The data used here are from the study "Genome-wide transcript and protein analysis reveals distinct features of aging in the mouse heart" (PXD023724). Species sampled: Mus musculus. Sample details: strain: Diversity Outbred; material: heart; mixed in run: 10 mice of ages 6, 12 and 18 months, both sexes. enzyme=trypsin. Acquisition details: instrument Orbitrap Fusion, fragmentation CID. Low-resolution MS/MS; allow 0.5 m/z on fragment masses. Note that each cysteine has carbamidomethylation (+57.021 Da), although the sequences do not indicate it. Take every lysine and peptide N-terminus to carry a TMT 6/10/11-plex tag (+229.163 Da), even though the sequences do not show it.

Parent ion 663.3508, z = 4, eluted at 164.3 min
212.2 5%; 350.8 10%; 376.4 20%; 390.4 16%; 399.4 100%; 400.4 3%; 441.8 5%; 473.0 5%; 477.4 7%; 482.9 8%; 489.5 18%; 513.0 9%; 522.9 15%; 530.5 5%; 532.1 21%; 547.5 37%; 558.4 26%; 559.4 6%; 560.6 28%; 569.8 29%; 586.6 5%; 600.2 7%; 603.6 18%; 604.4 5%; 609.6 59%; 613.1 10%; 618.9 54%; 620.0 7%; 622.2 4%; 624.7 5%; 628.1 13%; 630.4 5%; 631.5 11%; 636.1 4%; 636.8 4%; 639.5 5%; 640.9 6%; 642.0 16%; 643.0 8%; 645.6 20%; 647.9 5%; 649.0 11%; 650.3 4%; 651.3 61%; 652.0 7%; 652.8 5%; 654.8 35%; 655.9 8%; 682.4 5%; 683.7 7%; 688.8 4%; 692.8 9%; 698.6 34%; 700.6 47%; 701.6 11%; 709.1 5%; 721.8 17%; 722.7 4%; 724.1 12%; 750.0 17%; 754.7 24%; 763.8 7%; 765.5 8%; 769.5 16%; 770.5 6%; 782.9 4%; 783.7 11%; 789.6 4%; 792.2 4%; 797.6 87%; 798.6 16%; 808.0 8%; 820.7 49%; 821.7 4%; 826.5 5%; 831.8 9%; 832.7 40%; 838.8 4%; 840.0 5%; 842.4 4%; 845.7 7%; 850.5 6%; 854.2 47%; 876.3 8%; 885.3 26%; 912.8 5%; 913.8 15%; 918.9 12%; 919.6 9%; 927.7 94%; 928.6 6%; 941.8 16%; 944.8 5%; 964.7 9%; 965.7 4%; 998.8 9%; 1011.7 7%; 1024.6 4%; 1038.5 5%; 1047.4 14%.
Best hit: unidentified
Neutral mass: 2649.374 Da